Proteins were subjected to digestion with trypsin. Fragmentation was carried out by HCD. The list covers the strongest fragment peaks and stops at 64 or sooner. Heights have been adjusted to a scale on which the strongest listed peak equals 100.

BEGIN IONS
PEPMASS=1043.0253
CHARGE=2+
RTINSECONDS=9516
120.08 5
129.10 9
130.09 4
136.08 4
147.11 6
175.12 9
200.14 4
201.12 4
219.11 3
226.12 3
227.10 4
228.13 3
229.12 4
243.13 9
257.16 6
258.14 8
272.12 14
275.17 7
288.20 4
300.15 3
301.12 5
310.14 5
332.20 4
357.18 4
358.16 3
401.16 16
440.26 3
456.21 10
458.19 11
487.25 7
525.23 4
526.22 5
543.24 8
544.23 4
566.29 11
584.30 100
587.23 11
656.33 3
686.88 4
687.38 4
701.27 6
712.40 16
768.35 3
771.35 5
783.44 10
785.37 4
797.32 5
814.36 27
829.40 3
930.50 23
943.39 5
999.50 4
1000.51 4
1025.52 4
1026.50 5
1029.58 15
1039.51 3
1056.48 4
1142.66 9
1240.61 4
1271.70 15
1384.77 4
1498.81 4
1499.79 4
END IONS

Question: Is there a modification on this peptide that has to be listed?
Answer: Yes. What should be reported: carbamylation on the N-terminus.

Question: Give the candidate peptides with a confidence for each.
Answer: [Carbamyl]-DLEGENIEIVFAKPPDQK (prob. 99%)

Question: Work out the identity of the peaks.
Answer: 147.11 (y1); 275.17 (y2); 487.25 (y4); 584.30 (y5); 712.40 (y6); 783.44 (y7); 930.50 (y8); 1029.58 (y9); 1142.66 (y10); 1271.70 (y11); 1384.77 (y12); 1498.81 (y13); 272.12 (b2); 401.16 (b3); 458.19 (b4); 587.23 (b5); 701.27 (b6); 814.36 (b7); 943.39 (b8); 1056.48 (b9); 129.10 (y1-H2O); 130.09 (y1-NH3); 257.16 (y2-H2O); 258.14 (y2-NH3); 566.29 (y5-H2O); 797.32 (b7-NH3); 200.14 (int AK); 219.11 (int FA); 228.13 (int NI); 243.13 (int LE); 300.15 (int LEG); 301.12 (int GEN); 310.14 (int PPD); 357.18 (int ENI); 120.08 (imm. F)

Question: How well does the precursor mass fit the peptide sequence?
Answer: Calculation gives m/z 1043.0286, hence an error of -3.1 ppm.